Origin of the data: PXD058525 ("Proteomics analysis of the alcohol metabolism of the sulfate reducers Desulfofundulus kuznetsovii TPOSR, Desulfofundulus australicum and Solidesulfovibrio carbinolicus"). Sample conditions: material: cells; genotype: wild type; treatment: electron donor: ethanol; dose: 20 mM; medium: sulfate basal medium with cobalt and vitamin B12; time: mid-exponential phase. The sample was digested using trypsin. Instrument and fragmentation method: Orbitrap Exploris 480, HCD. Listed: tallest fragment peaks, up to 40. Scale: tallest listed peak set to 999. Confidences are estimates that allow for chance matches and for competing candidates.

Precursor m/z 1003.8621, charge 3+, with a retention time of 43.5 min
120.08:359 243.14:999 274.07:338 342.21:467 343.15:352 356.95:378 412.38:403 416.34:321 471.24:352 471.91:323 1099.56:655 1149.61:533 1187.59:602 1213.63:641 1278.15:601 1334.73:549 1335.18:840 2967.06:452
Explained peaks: y12 = 1187.59; y21++ = 1099.56; y23++ +EV = 1213.63; y24++ +E = 1278.15; b2 +LE = 243.14; b3 +V = 342.21
What it could be:
1) LEVLEEVGLEYLHLGQPATTLSGGEAQR: 0.60
Precursor neutral mass: 3008.564 Da